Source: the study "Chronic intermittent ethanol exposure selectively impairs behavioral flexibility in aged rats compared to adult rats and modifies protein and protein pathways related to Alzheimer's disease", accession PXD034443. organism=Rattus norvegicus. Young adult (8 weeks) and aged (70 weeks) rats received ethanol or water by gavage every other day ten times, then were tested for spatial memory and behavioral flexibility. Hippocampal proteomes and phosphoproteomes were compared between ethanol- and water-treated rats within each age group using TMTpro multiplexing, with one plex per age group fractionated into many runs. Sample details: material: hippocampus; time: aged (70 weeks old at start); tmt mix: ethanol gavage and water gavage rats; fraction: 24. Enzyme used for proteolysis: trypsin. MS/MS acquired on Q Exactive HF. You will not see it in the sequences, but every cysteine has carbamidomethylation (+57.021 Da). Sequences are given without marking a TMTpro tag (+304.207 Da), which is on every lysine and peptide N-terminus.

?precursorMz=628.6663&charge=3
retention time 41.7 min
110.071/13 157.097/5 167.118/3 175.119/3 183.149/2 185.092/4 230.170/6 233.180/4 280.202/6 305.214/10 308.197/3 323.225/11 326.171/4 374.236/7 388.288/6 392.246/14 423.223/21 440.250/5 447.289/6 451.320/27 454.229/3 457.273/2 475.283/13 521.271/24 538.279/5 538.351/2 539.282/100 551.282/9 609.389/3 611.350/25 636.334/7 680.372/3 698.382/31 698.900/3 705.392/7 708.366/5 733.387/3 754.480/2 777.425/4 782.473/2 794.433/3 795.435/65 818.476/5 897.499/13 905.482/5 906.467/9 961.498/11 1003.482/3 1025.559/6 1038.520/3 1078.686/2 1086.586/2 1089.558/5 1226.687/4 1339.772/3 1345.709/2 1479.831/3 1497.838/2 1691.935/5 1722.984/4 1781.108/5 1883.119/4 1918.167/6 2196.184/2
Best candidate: SM[Oxidation]PPLDQPSCK
P(correct): 0.99
Precursor mass error: -0.4 ppm; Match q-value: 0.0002; Source protein: Endophilin-A2 (Sh3gl1, O35964); Position in protein: 302-312; Precursor neutral mass: 1882.977 Da
Annotated peaks: y1 451.320, y2 611.350, y3 698.382, y4 795.435, y6 1038.520, y9 1345.709, b1 392.246, b2 539.282, b3 636.334, b4 733.387, b6 961.498, b7 1089.558, y3-H2O 680.372, y4-H2O 777.425, y5-H2O 905.482, y5-NH3 906.467, b2-CH4SO 475.283, b2-H2O 521.271, b5-CH4SO 782.473, b6-CH4SO 897.499, b7-CH4SO 1025.559, a4 705.392, int(PS-CO) 157.097, int(PS) 185.092, int(PPL) 308.197, int(PLD) 326.171, int(PPLD) 423.223, int(PLDQ) 454.229, int(PPLDQ) 551.282, intact tag 305.214